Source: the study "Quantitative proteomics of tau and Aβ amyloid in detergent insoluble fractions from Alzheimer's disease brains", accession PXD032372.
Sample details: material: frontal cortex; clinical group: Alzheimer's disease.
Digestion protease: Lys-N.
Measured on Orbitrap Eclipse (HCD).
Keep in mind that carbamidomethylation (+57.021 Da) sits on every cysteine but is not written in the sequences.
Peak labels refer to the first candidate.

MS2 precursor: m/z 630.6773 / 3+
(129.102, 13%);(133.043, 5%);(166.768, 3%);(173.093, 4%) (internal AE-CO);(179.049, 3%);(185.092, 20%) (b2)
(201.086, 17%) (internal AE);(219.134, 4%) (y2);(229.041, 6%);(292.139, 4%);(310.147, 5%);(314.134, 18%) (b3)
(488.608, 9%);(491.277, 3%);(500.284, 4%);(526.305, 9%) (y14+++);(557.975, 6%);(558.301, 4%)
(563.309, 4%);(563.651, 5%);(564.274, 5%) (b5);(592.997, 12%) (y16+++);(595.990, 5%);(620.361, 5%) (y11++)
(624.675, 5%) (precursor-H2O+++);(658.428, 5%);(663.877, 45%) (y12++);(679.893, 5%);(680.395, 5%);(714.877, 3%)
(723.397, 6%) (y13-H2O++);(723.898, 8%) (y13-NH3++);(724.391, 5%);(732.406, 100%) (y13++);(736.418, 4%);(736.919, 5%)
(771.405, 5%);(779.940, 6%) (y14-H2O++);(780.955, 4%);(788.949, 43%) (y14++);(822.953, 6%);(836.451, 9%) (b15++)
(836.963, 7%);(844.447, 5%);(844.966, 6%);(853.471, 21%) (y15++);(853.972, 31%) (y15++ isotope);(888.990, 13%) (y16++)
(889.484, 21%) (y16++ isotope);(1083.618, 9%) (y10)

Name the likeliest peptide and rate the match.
{"[Acetyl]-AAEIHSRPQSSRPVLLS": "almost certain, 99%"}